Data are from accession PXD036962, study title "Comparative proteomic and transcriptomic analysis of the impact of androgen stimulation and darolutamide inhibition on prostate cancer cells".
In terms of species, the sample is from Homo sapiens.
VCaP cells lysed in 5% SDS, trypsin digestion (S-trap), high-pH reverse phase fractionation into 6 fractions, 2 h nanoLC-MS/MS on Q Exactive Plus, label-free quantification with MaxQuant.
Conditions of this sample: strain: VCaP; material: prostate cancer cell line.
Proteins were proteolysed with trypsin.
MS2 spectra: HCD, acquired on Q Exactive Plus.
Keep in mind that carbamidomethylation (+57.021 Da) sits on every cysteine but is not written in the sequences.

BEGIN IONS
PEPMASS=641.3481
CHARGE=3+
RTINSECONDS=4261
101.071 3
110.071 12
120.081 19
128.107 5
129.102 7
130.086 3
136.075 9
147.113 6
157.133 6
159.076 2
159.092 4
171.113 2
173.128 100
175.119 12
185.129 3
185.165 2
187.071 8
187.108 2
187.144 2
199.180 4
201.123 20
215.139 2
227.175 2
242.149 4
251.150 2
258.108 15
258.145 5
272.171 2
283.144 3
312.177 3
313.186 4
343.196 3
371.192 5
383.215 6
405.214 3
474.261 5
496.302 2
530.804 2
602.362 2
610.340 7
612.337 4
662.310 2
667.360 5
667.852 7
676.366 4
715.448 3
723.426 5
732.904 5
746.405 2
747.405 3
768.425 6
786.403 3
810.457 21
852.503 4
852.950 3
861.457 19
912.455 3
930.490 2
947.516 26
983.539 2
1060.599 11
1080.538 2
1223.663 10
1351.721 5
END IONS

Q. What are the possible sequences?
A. SIGEAIQYLHSINIAHR - high

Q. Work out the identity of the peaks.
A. y1 = 175.119; y2 = 312.177; y3 = 383.215; y4 = 496.302; y5 = 610.340; y6 = 723.426; y7 = 810.457; y8 = 947.516; y8^2+ = 474.261; y9 = 1060.599; y9^2+ = 530.804; y10 = 1223.663; y10^2+ = 612.337; y11 = 1351.721; y11^2+ = 676.366; y12^2+ = 732.904; y13^2+ = 768.425; y15^2+ = 861.457; b2 = 201.123; b3 = 258.145; y8-NH3 = 930.490; y11-H2O^2+ = 667.360; y11-NH3^2+ = 667.852; y15-NH3^2+ = 852.950; a2 = 173.128; int(AI-CO) = 157.133; int(GE-CO) = 159.076; int(IG) = 171.113; int(AI) = 185.129; int(GE) = 187.071; int(IQ) = 242.149; int(LH) = 251.150; int(GEA) = 258.108; int(AIQ) = 313.186; int(IGEA) = 371.192; int(IQY) = 405.214; Imm-Q = 101.071; Imm-H = 110.071; Imm-Y = 136.075

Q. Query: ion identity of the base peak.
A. The ion observed at m/z 173.128 is a2. It represents the first 2 residues (SI), charge 1+, minus CO.

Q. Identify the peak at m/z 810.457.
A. The signal at m/z 810.457 is annotated y7: the last 7 residues (SINIAHR), charge 1+.

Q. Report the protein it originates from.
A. MAP kinase-activated protein kinase 2 (MAPKAPK2, P49137), residues 169 to 185.